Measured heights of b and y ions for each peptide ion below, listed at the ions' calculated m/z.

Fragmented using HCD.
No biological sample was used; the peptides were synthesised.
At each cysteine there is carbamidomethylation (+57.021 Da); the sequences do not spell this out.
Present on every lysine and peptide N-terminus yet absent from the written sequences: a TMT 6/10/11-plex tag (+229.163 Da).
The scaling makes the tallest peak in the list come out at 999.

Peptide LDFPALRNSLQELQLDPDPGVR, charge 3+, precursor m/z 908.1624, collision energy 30
175.119 40 y1
343.254 20 b1
428.262 999 y4
458.281 130 b2
605.350 30 b3
640.341 250 y6
742.925 10 b11++
773.440 10 b5
807.446 40 b12++
863.988 30 b13++
886.524 20 b6
928.017 60 b14++
984.559 40 b15++
1042.073 480 b16++
1133.103 20 y20++
1148.113 400 b18++

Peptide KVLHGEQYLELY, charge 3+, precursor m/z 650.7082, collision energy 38
182.081 170 y1
294.218 10 b1++
295.165 100 y2
343.752 20 b2++
400.294 60 b3++
468.823 210 b4++
497.334 90 b5++
561.855 470 b6++
587.428 40 b1
625.885 999 b7++
686.497 40 b2
707.416 490 b8++
763.958 120 b9++
799.581 50 b3
828.480 100 b10++
936.639 20 b4
1122.703 10 b6

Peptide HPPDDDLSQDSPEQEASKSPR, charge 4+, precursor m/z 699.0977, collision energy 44
175.119 130 y1
184.118 20 b1++
232.645 30 b2++
272.172 70 y2
338.684 80 b4++
359.204 60 y3
367.229 999 b1
396.198 150 b5++
402.250 30 y5++
437.769 60 y6++
453.711 380 b6++
464.282 60 b2
502.290 30 y7++
566.320 80 y8++
630.841 40 y9++
676.362 30 b4
679.367 160 y10++
716.462 10 y4
722.883 120 y11++
780.397 50 y12++
791.389 30 b5
803.494 30 y5
887.942 20 y14++
906.415 130 b6
1003.573 70 y7
1019.500 10 b7
1131.632 40 y8
1357.727 50 y10
1444.759 10 y11

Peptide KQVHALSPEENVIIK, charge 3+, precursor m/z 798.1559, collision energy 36
358.247 120 b2++
376.276 849 y1
407.781 190 b3++
408.281 60 y5++
476.311 939 b4++
489.360 460 y2
511.829 999 b5++
568.371 569 b6++
587.428 60 b1
602.444 490 y3
611.887 360 b7++
660.414 60 b8++
701.512 80 y4
715.487 150 b2
724.935 80 b9++
789.456 200 b10++
789.956 110 y12++
814.555 140 b3
815.555 130 y5
846.478 240 b11++
896.012 50 b12++
944.598 60 y6
951.614 100 b4
1022.651 70 b5
1073.640 70 y7
1135.735 70 b6
1170.693 190 y8

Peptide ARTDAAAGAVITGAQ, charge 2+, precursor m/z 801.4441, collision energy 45
147.076 709 y1
218.114 180 y2
275.135 30 y3
301.207 110 b1
376.183 30 y4
443.751 240 b7++
457.308 60 b2
472.262 999 b8++
507.780 659 b9++
557.314 130 b10++
558.356 30 b3
673.383 270 b4
728.409 30 b14++
744.420 40 b5
815.457 50 b6
886.494 30 b7
943.516 220 b8
1014.553 260 b9
1113.621 60 b10

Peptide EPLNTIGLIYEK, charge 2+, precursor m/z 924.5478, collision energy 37
359.213 999 b1
376.276 460 y1
456.266 160 b2
505.318 260 y2
569.350 130 b3
668.382 509 y3
683.393 220 b4
745.445 10 y11++
781.466 260 y4
784.440 220 b5
894.550 100 y5
897.524 120 b6
951.571 440 y6
954.546 220 b7
1064.655 130 y7
1067.630 170 b8
1165.703 90 y8
1180.714 90 b9
1279.746 70 y9
1343.777 20 b10
1392.830 20 y10
1489.883 140 y11

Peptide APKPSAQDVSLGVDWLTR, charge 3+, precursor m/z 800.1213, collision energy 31
175.119 250 y1
301.207 500 b1
575.330 749 y4
627.366 999 b8++
676.901 250 b9++
720.417 250 b10++
912.517 999 b14++
1046.563 250 y9
1049.578 749 y17++
1145.631 250 y10

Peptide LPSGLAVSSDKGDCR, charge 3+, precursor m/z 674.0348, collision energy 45
175.119 180 y1
335.150 999 y2
343.254 400 b1
432.732 80 y5++
440.307 10 b2
507.198 20 y4
527.339 30 b3
577.277 10 y8++
584.361 240 b4
697.445 150 b5
768.482 100 b6
790.899 20 y13++
839.425 40 y14++
864.456 100 y5
1066.515 20 y7
1153.547 70 y8
1252.615 40 y9
1323.652 40 y10
1580.790 10 y13